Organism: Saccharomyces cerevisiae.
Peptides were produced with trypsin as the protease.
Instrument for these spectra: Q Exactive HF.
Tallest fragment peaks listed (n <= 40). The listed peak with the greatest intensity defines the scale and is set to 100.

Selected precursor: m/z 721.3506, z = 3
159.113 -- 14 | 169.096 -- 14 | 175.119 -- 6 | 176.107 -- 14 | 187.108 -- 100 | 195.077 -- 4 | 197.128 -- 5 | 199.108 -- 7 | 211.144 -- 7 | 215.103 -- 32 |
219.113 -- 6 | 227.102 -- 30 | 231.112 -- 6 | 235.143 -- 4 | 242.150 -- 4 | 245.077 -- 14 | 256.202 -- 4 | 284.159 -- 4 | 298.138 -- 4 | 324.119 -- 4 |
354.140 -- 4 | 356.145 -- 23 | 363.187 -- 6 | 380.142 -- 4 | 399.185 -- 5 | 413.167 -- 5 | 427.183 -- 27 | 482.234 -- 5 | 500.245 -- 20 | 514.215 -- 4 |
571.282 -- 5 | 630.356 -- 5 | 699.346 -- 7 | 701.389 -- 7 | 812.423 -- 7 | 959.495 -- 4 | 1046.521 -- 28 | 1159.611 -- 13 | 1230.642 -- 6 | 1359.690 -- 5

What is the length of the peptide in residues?
Number of residues: 19.

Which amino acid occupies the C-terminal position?
Lysine, K.

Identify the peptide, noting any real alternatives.
DVFTNPEEAISFLQAHTDK
Match confidence: 99%

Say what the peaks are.
* 363.19 = y3+
* 500.25 = y4+
* 571.28 = y5+
* 699.35 = y6+
* 812.42 = y7+
* 959.50 = y8+
* 1046.52 = y9+
* 1159.61 = y10+
* 1230.64 = y11+
* 1359.69 = y12+
* 215.10 = b2+
* 482.23 = y4-H2O+
* 187.11 = a2+
* 199.11 = internal-PE-CO
* 227.10 = internal-PE
* 242.15 = internal-LQ
* 354.14 = internal-HTD
* 356.15 = internal-PEE
* 427.18 = internal-PEEA

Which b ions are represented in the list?
b2.

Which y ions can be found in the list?
y3, y4, y5, y6, y7, y8, y9, y10, y11 and y12.

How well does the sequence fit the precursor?
Error -1.3 ppm vs. calculated m/z 721.3515.